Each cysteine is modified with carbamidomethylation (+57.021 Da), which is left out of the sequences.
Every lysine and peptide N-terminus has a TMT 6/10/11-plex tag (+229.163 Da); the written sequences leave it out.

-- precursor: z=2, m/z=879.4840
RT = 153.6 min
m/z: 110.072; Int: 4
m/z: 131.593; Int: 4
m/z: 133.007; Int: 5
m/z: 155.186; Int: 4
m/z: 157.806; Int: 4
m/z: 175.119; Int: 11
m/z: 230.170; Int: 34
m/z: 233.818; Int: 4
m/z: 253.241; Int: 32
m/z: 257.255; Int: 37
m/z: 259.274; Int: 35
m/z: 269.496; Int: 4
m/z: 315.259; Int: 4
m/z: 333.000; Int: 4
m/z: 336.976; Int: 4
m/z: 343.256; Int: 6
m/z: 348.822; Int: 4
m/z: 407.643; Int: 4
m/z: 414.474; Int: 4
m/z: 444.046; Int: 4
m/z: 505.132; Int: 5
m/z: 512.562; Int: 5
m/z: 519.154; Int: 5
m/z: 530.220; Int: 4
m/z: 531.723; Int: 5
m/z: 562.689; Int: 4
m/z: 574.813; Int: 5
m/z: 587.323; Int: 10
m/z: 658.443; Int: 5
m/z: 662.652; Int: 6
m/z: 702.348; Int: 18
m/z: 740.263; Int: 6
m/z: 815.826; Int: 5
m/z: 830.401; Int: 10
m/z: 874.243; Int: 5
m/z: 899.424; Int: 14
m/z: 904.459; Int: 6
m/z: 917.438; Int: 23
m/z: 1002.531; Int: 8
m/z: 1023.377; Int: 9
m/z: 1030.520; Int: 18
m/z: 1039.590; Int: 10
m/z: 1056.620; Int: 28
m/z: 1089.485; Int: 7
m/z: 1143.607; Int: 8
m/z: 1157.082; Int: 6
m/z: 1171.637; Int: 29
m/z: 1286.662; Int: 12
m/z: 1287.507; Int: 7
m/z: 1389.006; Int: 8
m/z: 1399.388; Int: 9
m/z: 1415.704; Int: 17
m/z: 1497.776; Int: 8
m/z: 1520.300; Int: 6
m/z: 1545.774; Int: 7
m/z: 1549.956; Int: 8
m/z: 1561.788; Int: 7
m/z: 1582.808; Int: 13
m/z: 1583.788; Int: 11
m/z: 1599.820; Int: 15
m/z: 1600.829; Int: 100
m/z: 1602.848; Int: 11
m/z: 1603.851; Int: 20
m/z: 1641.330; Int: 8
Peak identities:
175.119  y1
1056.620  y9
1171.637  y10
1286.662  y11
1415.704  y12
343.256  b1
587.323  b3
702.348  b4
830.401  b5
917.438  b6
1030.520  b7
1143.607  b8
1039.590  y9-NH3
899.424  b6-H2O
315.259  a1
1002.531  a7
230.170  intact tag
First choice: LEDDQSLIAQLQR [near certain]
Modifications: only the fixed ones; Chemical formula: C72[13C]4H129N20[15N]O26; Mass error: +0.7 ppm; Share of listed intensity explained: 35%; Bonds covered: 9 of 12; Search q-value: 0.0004; Measured neutral mass: 1756.953 Da

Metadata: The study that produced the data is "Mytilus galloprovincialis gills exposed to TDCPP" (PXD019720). The biological source of the sample is Mytilus galloprovincialis. The sample: run type: fraction series; material: gills; mixed conditions: control, solvent control (acetone) and TDCPP 10 µg/L at 7 and 28 days; extract: high pH reversed-phase peptide fraction; fraction: fraction 3. The peptides come from proteins digested with trypsin. Acquisition instrument: LTQ Orbitrap Elite.